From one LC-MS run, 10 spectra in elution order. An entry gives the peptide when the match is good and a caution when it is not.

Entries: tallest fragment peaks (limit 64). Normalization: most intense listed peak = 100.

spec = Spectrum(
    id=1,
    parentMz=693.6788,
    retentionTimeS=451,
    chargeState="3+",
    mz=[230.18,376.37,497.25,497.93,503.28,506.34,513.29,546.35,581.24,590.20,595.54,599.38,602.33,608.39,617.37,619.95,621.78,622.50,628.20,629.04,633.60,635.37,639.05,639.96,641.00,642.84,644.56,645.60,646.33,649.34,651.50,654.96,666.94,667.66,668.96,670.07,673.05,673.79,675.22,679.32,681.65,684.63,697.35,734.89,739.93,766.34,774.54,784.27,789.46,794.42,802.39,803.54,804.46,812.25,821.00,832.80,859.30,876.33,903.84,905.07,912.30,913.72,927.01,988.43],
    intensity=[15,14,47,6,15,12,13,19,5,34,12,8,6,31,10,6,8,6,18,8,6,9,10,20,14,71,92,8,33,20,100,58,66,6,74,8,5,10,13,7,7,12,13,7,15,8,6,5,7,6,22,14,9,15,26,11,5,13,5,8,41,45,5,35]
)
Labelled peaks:
* 376.37 = y1
* 513.29 = y2
* 697.35 = y4
* 546.35 = y7^2
* 503.28 = b3
* 602.33 = b4
* 802.39 = b6
* 859.30 = b7
* 988.43 = b8
* 608.39 = b10^2
* 679.32 = y4-H2O
* 766.34 = y5-H3PO4
* 497.25 = y7-H3PO4^2
* 654.96 = y10-H3PO4^2
* 599.38 = b10-H2O^2
* 642.84 = b11-H3PO4^2
* 734.89 = b13-H3PO4^2
Top hit: (+229.16)-SGEVAEGEARS(+79.97)PSHK(+229.16) - 85% / (+229.16)-SGEVAEGEARSPS(+79.97)HK(+229.16) - 10%

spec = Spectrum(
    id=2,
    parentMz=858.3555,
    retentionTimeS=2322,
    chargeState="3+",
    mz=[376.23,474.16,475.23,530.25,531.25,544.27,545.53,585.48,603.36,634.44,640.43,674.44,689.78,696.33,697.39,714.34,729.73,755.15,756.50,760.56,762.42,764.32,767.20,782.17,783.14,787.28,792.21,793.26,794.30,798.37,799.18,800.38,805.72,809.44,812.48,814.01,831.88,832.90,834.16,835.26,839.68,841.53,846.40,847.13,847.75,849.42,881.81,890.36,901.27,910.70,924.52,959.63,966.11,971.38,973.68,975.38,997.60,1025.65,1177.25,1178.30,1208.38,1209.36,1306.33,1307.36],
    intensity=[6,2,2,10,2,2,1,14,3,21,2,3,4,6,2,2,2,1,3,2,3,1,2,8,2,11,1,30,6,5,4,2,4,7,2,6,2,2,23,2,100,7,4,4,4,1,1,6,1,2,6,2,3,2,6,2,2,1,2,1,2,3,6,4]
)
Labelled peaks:
* 376.23 = y1
* 530.25 = y3
* 634.44 = y10^2
* 1306.33 = b11
* 696.33 = y5-H3PO4
* 585.48 = y10-H3PO4^2
* 798.37 = y14-H3PO4^2
* 782.17 = b7-H3PO4
* 1208.38 = b11-H3PO4
* 805.72 = b15-H3PO4^2
* 841.53 = b16-H3PO4^2
* 973.68 = b18-H3PO4^2
* 531.25 = y3 iso1
* 783.14 = b7-H3PO4 iso1
* 1307.36 = b11 iso1
Top hit: (+42.01)-MDHTEGS(+79.97)PAEEPPAHAPS(+79.97)PGK(+229.16) - 98%

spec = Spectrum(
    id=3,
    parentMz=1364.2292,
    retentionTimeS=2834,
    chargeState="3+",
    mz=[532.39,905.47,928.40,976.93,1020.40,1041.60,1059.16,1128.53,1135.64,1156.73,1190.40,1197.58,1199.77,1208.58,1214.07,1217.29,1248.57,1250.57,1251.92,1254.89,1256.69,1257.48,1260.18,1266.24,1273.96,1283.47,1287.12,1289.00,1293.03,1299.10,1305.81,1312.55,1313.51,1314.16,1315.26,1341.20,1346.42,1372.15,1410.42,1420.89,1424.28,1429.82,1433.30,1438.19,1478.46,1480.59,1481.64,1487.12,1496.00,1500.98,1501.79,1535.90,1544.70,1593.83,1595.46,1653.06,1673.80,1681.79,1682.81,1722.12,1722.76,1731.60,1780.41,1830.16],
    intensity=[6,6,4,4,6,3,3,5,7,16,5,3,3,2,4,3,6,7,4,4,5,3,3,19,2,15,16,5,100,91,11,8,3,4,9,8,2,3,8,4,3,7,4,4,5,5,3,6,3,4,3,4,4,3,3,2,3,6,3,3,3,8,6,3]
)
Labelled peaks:
* 532.39 = y3
* 905.47 = y6
* 1020.40 = y7
* 1135.64 = y8
* 1250.57 = y9
* 1480.59 = y11
* 976.93 = y13^2
* 1041.60 = y14^2
* 1156.73 = y16^2
* 1214.07 = y17^2
* 1341.20 = y19^2
* 928.40 = b6
* 1128.53 = b8
* 1305.81 = b18^2
* 1593.83 = b23^2
* 1722.76 = b25^2
* 1433.30 = y21-H3PO4^2
* 1197.58 = b9-H3PO4
* 1312.55 = b10-H3PO4
* 1681.79 = b13-H3PO4
* 1199.77 = b17-H3PO4^2
* 1372.15 = b20-H3PO4^2
* 1429.82 = b21-H3PO4^2
* 1487.12 = b22-H3PO4^2
* 1544.70 = b23-H3PO4^2
* 1673.80 = b25-H3PO4^2
* 1313.51 = b10-H3PO4 iso1
* 1481.64 = y11 iso1
* 1682.81 = b13-H3PO4 iso1
Top hit: (+229.16)-ALEQQEAES(+79.97)DS(+79.97)SDTEEK(+229.16)DDDDDDEEDVGK(+229.16) - 70% / (+229.16)-ALEQQEAES(+79.97)DSS(+79.97)DTEEK(+229.16)DDDDDDEEDVGK(+229.16) - 20%

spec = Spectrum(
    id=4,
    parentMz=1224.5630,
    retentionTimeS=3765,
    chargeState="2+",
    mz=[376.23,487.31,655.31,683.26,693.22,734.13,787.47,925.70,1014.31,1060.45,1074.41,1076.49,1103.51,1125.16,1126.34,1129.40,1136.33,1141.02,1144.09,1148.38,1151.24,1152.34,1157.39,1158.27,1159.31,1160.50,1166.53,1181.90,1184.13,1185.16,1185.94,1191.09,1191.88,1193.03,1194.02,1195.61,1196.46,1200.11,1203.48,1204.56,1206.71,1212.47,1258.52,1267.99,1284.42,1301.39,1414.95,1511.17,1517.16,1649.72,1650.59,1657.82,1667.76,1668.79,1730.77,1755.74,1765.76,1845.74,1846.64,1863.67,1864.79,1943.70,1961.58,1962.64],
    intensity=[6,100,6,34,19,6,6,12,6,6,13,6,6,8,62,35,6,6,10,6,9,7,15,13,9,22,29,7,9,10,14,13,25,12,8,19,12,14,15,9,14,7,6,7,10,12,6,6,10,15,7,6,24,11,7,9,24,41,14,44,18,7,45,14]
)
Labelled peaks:
* 376.23 = y1
* 693.22 = y4
* 1103.51 = y7
* 1765.76 = y13
* 1961.58 = y15
* 1074.41 = y17^2
* 487.31 = b3
* 683.26 = b5
* 1014.31 = b8
* 1129.40 = b9
* 1258.52 = b10
* 1755.74 = b14
* 1301.39 = y9-H2O
* 1667.76 = y13-H3PO4
* 1863.67 = y15-H3PO4
* 1657.82 = b14-H3PO4
* 1845.74 = b16-H3PO4
* 655.31 = a5
* 1668.79 = y13-H3PO4 iso1
* 1846.64 = b16-H3PO4 iso1
* 1962.64 = y15 iso1
Top hit: (+229.16)-AADPVPSFDESS(+79.97)QDTSEK(+229.16) - 85% / (+229.16)-AADPVPSFDES(+79.97)SQDTSEK(+229.16) - 15%

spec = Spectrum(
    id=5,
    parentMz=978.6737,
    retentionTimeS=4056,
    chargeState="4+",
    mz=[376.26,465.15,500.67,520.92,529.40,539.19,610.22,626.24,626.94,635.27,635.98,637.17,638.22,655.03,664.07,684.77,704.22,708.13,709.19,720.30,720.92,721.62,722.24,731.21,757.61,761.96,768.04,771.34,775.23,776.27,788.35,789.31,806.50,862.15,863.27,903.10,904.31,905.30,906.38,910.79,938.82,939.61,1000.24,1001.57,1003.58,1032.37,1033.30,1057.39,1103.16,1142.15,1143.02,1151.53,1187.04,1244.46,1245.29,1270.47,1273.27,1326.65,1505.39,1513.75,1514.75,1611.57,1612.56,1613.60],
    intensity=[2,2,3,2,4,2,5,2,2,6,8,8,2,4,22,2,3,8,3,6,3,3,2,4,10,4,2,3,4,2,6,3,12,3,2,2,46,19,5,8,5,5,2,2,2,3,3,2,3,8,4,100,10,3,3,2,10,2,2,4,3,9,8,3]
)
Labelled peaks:
* 376.26 = y1
* 731.21 = y4
* 788.35 = y5
* 500.67 = y7^2
* 1057.39 = y8
* 529.40 = y8^2
* 635.27 = y10^2
* 1326.65 = y11
* 664.07 = y11^2
* 720.30 = y12^2
* 910.79 = y16^2
* 1151.53 = y21^2
* 1187.04 = y22^2
* 704.22 = b6
* 775.23 = b7
* 904.31 = b8
* 1611.57 = b15
* 806.50 = b15^2
* 771.34 = y5-NH3
* 1142.15 = y21-H2O^2
* 1270.47 = b12-H3PO4
* 1273.27 = b26-H3PO4^2
* 776.27 = b7 iso1
* 789.31 = y5 iso1
* 905.30 = b8 iso1
* 1612.56 = b15 iso1
Top hit: (+229.16)-GGGGDMAEPS(+79.97)EAGDAPPDDGPPGELGPDGPDGPEEK(+229.16) - 99%

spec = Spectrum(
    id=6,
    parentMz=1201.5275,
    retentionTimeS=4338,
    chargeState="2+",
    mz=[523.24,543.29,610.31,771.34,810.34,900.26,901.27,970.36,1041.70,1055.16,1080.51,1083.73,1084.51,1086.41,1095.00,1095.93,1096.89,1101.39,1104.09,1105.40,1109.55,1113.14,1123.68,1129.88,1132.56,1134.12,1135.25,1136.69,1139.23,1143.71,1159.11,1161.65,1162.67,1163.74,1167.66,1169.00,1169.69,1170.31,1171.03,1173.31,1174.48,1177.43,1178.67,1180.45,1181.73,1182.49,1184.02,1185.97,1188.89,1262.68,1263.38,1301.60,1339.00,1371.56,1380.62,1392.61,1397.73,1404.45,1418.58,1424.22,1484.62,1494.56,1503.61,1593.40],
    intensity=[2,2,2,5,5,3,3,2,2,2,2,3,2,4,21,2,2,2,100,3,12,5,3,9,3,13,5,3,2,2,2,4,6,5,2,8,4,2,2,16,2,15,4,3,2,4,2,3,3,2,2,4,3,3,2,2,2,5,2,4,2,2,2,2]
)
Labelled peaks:
* 523.24 = y2
* 610.31 = y3
* 810.34 = y5
* 543.29 = b3
* 771.34 = b5
* 1123.68 = y8-H3PO4
* 1404.45 = y10-H3PO4
* 1484.62 = y10-H2O
* 1083.73 = b8-H3PO4
* 1494.56 = b11-H3PO4
Top hit: (+229.16)-ALEVEES(+79.97)NS(+79.97)EDEASFK(+229.16) - 70% / (+229.16)-ALEVEESNS(+79.97)EDEAS(+79.97)FK(+229.16) - 15% / other - 15%

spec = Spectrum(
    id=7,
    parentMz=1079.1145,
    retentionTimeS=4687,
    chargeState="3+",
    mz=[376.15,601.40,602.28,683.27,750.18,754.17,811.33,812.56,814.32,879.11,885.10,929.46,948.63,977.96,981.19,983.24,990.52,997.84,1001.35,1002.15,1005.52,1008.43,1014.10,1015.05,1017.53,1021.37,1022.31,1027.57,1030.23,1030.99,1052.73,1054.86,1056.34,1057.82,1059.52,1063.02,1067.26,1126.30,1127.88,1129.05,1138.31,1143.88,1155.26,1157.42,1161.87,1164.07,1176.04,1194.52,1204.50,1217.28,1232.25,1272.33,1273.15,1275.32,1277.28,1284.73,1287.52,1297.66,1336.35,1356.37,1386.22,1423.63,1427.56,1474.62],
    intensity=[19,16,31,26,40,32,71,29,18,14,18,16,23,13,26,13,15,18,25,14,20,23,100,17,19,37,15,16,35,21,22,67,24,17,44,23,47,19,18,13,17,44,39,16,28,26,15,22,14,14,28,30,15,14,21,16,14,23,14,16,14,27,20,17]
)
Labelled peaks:
* 376.15 = y1
* 683.27 = y3
* 754.17 = y4
* 811.33 = y5
* 750.18 = y11^2
* 1176.04 = y18^2
* 885.10 = b5
* 1014.10 = b6
* 1272.33 = b8
* 1386.22 = b9
* 1277.28 = b20^2
* 997.84 = y16-H3PO4^2
* 1164.07 = b18-H3PO4^2
* 1015.05 = b6 iso1
* 1273.15 = b8 iso1
Top hit: (+229.16)-TES(+79.97)EEEEENAS(+79.97)LDEQDSLGAC(+57.02)FK(+229.16) - 45% / (+229.16)-TES(+79.97)EEEEENASLDEQDS(+79.97)LGAC(+57.02)FK(+229.16) - 40% / (+229.16)-T(+79.97)ESEEEEENAS(+79.97)LDEQDSLGAC(+57.02)FK(+229.16) - 5%

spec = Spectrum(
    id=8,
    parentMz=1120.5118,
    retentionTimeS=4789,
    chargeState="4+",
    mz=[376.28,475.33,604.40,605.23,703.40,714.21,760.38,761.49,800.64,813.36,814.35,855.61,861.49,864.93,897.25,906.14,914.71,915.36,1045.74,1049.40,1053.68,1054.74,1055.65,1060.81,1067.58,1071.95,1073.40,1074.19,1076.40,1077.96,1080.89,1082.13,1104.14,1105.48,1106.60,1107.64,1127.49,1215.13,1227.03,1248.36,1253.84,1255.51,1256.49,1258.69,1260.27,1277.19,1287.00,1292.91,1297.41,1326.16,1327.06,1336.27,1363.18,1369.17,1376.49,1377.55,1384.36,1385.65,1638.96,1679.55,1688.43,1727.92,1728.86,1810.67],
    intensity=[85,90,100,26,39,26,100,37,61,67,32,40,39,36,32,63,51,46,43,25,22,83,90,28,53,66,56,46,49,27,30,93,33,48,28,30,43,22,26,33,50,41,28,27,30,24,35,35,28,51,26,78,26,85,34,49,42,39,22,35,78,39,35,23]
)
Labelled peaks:
* 376.28 = y1
* 475.33 = y2
* 604.40 = y3
* 703.40 = y4
* 760.38 = y5
* 861.49 = y6
* 1105.48 = y8
* 1376.49 = y21^2
* 714.21 = b5
* 813.36 = b6
* 1127.49 = b9
* 1255.51 = b10
* 1727.92 = b14
* 1053.68 = b17^2
* 1277.19 = y20-H2O^2
* 1638.96 = b27-H3PO4^2
* 605.23 = y3 iso1
* 761.49 = y5 iso1
* 814.35 = b6 iso1
* 1106.60 = y8 iso1
* 1256.49 = b10 iso1
* 1728.86 = b14 iso1
Top hit: (+229.16)-VQGEAVSNIQENTQT(+79.97)PTVQEES(+79.97)EEEEVDETGVEVK(+229.16) - 40% / (+229.16)-VQGEAVSNIQENTQTPT(+79.97)VQEES(+79.97)EEEEVDETGVEVK(+229.16) - 15% / (+229.16)-VQGEAVSNIQENT(+79.97)QTPTVQEES(+79.97)EEEEVDETGVEVK(+229.16) - 10% / (+229.16)-VQGEAVSNIQENTQT(+79.97)PT(+79.97)VQEESEEEEVDETGVEVK(+229.16) - 10% / other - 25%

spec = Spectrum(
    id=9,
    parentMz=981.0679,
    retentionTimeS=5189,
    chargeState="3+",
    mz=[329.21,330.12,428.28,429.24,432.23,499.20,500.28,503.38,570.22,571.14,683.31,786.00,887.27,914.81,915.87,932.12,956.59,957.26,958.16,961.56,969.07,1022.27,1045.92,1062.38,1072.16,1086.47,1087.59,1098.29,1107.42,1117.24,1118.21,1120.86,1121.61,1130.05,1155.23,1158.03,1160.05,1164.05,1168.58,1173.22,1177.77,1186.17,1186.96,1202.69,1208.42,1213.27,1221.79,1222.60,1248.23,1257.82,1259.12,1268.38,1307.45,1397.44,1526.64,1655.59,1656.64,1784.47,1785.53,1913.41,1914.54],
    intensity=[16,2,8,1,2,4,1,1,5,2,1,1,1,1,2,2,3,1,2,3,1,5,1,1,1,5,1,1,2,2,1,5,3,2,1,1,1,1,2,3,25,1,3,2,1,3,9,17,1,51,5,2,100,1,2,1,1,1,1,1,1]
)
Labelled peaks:
* 329.21 = y3
* 428.28 = y4
* 499.20 = y5
* 1022.27 = b14^2
* 1086.47 = b15^2
* 1221.79 = b18^2
* 1257.82 = b19^2
* 1307.45 = b20^2
* 1177.77 = b17-H2O^2
* 1173.22 = b18-H3PO4^2
* 429.24 = y4 iso1
* 500.28 = y5 iso1
Top hit: (+229.16)-IMEET(+79.97)S(+79.97)GMEEEEEEESIAAVPGR - 90%

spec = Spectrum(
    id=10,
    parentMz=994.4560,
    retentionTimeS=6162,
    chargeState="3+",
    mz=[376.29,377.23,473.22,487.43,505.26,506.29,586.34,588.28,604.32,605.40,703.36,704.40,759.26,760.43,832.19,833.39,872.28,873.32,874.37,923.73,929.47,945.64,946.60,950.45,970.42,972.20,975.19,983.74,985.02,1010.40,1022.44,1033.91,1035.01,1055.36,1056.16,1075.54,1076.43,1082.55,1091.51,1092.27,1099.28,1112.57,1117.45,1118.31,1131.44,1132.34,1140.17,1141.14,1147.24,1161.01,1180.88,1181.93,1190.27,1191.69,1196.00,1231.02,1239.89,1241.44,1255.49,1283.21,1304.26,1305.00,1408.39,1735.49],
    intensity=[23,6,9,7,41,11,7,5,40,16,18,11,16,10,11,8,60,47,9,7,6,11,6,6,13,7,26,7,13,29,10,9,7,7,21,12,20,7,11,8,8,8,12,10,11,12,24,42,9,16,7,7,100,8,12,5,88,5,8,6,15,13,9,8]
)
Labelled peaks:
* 376.29 = y1
* 505.26 = y2
* 604.32 = y3
* 703.36 = y4
* 1076.43 = y7
* 1055.36 = y15^2
* 1147.24 = y17^2
* 759.26 = b5
* 1010.40 = b15^2
* 1075.54 = b16^2
* 1140.17 = b17^2
* 586.34 = y3-H2O
* 1181.93 = y18-H2O^2
* 377.23 = y1 iso1
* 506.29 = y2 iso1
* 605.40 = y3 iso1
* 760.43 = b5 iso1
Top hit: (+229.16)-EQNSALPTS(+79.97)S(+79.97)QDEELMEVVEK(+229.16) - 50% / (+229.16)-EQNSALPT(+79.97)SS(+79.97)QDEELMEVVEK(+229.16) - 25% / (+229.16)-EQNSALPT(+79.97)S(+79.97)SQDEELMEVVEK(+229.16) - 25%

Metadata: The sample analysed here came from Homo sapiens. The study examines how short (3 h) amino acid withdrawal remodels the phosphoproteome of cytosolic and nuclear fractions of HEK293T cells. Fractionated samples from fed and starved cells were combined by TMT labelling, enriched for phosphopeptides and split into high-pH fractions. Digest: trypsin. Instrument: Orbitrap Fusion Lumos; fragmentation: CID. Fragment m/z values are accurate only to about 0.5.